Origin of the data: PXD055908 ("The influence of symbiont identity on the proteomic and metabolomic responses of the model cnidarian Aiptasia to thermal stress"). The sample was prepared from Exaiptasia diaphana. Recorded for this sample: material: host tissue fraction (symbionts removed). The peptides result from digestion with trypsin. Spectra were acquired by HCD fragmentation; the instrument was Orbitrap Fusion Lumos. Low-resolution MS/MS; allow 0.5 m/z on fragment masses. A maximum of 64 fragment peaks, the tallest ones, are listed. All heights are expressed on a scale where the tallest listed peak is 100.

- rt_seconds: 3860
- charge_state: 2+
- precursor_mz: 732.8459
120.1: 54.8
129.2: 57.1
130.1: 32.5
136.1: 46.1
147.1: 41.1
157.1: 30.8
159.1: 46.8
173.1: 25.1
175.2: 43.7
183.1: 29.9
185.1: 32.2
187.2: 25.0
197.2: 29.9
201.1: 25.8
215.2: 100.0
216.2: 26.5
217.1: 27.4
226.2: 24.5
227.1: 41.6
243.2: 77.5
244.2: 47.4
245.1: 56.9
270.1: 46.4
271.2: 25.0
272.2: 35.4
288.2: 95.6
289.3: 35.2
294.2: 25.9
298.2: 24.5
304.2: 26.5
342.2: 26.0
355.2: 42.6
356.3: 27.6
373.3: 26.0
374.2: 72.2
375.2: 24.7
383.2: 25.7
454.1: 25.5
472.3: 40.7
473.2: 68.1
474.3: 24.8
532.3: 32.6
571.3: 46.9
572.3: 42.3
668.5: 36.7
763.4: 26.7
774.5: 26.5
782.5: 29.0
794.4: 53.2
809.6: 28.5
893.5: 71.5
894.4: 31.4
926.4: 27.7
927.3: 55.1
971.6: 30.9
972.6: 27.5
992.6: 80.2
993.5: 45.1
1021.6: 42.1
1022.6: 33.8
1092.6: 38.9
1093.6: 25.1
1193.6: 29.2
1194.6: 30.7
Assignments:
120.1,immonium F
157.1,y1-H2O
175.2,y1
217.1,a2
227.1,b2-H2O
245.1,b2
304.2,y2
374.2,b3
375.2,b3 iso1
473.2,b4
474.3,b4 iso1
532.3,y4
668.5,y11 2+
794.4,y6
893.5,y7
894.4,y7 iso1
992.6,y8
993.5,y8 iso1
Best match: [+42.0106]-SDEVVVFDVEER (99%)
Mods: acetylation on the N-terminus | Precursor mass error: -0.5 ppm | Share of listed intensity explained: 32% | Bond coverage: 9 of 11 | Protein match: Mitochondrial carnitine/acylcarnitine carrier protein (A0A913X2X5) | Position in protein: 2-13 | Organism: Exaiptasia diaphana | Measured neutral mass: 1463.677 Da